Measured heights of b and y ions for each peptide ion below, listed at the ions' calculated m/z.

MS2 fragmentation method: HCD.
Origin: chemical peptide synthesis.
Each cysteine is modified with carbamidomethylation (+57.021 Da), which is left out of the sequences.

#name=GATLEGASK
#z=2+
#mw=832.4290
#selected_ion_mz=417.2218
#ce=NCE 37
MZ,int [%],ion
129.066,36,b2
147.113,73,y1
230.114,26,b3
234.145,87,y2
302.669,1,y6^2+
305.182,49,y3
343.198,7,b4
362.203,89,y4
472.240,2,b5
491.246,100,y5
604.330,41,y6
705.378,16,y7

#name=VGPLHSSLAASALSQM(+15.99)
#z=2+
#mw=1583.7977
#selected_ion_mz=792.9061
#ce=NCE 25
MZ,int [%],ion
166.053,56,y1
254.150,2,b3
294.112,52,y2
367.234,1,b4
381.144,100,y3
431.743,1,b9^2+
467.261,3,b10^2+
494.228,27,y4
504.293,9,b5
510.777,6,b11^2+
546.296,18,b12^2+
565.265,14,y5
591.325,5,b6
602.838,12,b13^2+
646.354,10,b14^2+
652.297,19,y6
678.357,4,b7
710.383,9,b15^2+
714.861,5,y14^2+
723.334,10,y7
743.372,3,y15^2+
791.441,16,b8
794.371,7,y8
862.478,24,b9
907.455,1,y9
933.515,36,b10
1020.547,18,b11
1081.519,1,y11
1091.584,31,b12
1204.668,60,b13
1218.578,2,y12
1291.700,20,b14
1419.759,6,b15

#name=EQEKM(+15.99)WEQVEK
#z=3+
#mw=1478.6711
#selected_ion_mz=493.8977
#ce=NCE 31
MZ,int [%],ion
147.113,89,y1
258.108,18,b2
276.155,64,y2
375.224,59,y3
483.223,3,y7^2+
503.282,100,y4
547.271,43,y8^2+
611.792,31,y9^2+
632.325,87,y5
818.404,58,y6
848.361,3,b6
965.440,23,y7

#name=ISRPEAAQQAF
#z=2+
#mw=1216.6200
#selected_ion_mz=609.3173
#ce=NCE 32
MZ,int [%],ion
166.086,50,y1
201.123,2,b2
237.123,26,y2
327.682,6,b6^2+
357.224,19,b3
363.201,30,b7^2+
365.182,4,y3
427.230,53,b8^2+
491.259,29,b9^2+
509.259,1,y9^2+
526.778,16,b10^2+
583.320,16,b5
654.357,44,b6
725.394,88,b7
853.453,100,b8
981.511,50,b9
1017.511,2,y9
1052.548,18,b10
1104.543,7,y10

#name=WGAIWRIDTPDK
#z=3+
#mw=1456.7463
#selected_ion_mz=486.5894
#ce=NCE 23
MZ,int [%],ion
147.113,5,y1
244.108,5,b2
262.140,1,y2
315.145,4,b3
359.193,5,y3
422.730,8,y7^2+
428.229,1,b4
460.240,13,y4
515.769,9,y8^2+
572.311,13,y9^2+
575.267,6,y5
598.814,1,b10^2+
607.830,24,y10^2+
636.341,100,y11^2+
656.328,17,b11^2+
688.351,4,y6
1030.532,1,y8

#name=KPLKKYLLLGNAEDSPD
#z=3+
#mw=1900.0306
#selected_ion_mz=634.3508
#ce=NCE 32
MZ,int [%],ion
134.045,1,y1
226.155,2,b2
231.098,100,y2
318.130,6,y3
339.239,3,b3
379.750,1,b6^2+
436.292,1,b7^2+
467.334,2,b4
492.834,1,b8^2+
549.376,3,b9^2+
577.887,1,b10^2+
595.429,1,b5
634.908,4,b11^2+
670.427,9,b12^2+
734.948,6,b13^2+
758.492,1,b6
792.461,13,b14^2+
835.977,22,b15^2+
871.576,1,b7
984.660,2,b8
1097.745,2,b9
1154.766,1,b10
1339.846,1,b12

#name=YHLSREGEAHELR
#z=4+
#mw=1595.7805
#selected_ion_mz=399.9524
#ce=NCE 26
MZ,int [%],ion
175.119,10,y1
277.656,11,y4^2+
288.203,14,y2
301.130,31,b2
313.174,16,y5^2+
394.188,13,b10^3+
395.199,17,y10^3+
406.206,5,y7^2+
414.214,7,b3
417.246,31,y3
432.893,100,y11^3+
478.580,89,y12^3+
486.730,11,b8^2+
522.249,13,b9^2+
554.305,7,y4
592.294,15,y10^2+
648.836,12,y11^2+